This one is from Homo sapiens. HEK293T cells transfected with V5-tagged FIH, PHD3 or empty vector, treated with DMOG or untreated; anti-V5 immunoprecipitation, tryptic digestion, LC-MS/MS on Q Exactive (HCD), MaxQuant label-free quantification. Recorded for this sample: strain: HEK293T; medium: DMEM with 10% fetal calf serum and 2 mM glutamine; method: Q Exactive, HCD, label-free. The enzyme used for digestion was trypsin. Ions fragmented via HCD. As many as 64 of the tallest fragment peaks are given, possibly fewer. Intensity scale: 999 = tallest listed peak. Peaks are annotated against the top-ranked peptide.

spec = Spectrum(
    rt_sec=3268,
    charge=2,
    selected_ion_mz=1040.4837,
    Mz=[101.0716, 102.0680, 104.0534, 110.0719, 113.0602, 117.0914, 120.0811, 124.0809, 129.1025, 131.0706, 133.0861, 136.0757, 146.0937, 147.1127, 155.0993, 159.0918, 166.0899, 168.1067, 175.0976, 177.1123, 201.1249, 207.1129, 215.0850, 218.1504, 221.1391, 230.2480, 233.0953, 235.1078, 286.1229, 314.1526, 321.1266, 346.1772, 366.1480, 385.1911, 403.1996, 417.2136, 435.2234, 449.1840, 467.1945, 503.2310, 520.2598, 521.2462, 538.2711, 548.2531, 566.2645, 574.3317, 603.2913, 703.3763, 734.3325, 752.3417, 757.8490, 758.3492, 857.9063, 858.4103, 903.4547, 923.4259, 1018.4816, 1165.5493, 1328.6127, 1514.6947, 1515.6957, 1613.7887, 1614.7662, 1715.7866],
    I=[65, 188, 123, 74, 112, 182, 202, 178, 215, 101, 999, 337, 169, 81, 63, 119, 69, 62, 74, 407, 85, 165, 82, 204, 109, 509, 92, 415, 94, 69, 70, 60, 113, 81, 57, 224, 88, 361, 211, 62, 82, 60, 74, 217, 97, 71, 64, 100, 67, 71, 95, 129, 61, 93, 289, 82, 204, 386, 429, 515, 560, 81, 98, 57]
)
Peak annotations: {"imm M": 104.0534, "imm F": 120.0811, "y1-H2O": 129.1025, "imm Y": 136.0757, "y1": 147.1127, "imm W": 159.0918, "y2-NH3": 201.1249, "a2": 207.1129, "internal-MT-H2O": 215.0850, "y2": 218.1504, "internal-MT": 233.0953, "b2": 235.1078, "b3": 366.1480, "internal-AMTV": 403.1996, "b4-H2O": 449.1840, "b4": 467.1945, "a5": 538.2711, "b5-H2O": 548.2531, "b5": 566.2645, "y5": 574.3317, "y6": 703.3763, "b6-H2O": 734.3325, "b6": 752.3417, "y12++": 757.8490, "y12++ 13C": 758.3492, "y14++": 857.9063, "y14++ 13C": 858.4103, "y8": 903.4547, "y15++": 923.4259, "y9": 1018.4816, "y10": 1165.5493, "y11": 1328.6127, "y12": 1514.6947, "y12 13C": 1515.6957}
Candidate: YAMTVWYFDAEERAEAK - 0.99
Mods: none; Molecular formula: C95H134N22O29S; Monoisotopic mass: 2078.9408 Da; Precursor mass error: +5.8 ppm; Bonds covered: 12 of 16; From protein: Prolyl hydroxylase EGLN3 (EGLN3, Q9H6Z9); Location: 206-222; Residues whose order the peaks leave open: Y1-A2, A10-E11, R13-E15